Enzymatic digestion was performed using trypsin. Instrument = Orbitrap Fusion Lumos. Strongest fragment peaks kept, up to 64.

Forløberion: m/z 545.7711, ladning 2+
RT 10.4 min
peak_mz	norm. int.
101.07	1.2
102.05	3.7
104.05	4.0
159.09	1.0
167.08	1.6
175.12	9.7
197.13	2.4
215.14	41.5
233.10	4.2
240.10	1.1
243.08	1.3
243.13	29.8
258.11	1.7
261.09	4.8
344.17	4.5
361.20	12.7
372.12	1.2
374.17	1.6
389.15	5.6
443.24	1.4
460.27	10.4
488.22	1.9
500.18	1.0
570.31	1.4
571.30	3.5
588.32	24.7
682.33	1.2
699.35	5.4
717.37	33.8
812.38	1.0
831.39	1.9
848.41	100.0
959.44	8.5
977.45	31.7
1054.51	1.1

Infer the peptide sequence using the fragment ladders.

At charge 2+, a precursor m/z of 545.7711 gives a neutral mass of 1089.528 Da.

Beginning at water plus a proton (19.018), read the y ions from the C-terminus:
y1 175.12: +156.10 = R
y2 361.20: +186.08 = W
y3 460.27: +99.07 = V
y4 588.32: +128.05 = Q
y5 717.37: +129.05 = E
y6 848.41: +131.04 = M
y7 977.45: +129.04 = E
Mass difference, last y ion to MH+: 113.08 = L/I

b series, N-terminal residue first, counted from a proton (1.007):
b2 243.13: +242.12 = a gap that may be E + L/I, or K + N (this step gives no order)
b3 374.17: +131.04 = M

LEMEQVWR is the matched peptide, and its calculated mass is 1089.528 Da. The steps do not tell L from I, so the letters chosen there are not shown by the ladders.

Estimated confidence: 0.99
Annotated peaks:
101.07: imm Q
102.05: imm E
104.05: imm M
159.09: imm W
175.12: y1
215.14: a2
233.10: int. EM-CO
240.10: int. EQ-H2O
243.08: int. EM-H2O
243.13: b2
258.11: int. EQ
261.09: int. EM
344.17: y2-NH3
361.20: y2
374.17: b3
389.15: int. MEQ
443.24: y3-NH3
460.27: y3
488.22: int. MEQV
570.31: y4-H2O
571.30: y4-NH3
588.32: y4
699.35: y5-H2O
717.37: y5
831.39: y6-NH3
848.41: y6
959.44: y7-H2O
977.45: y7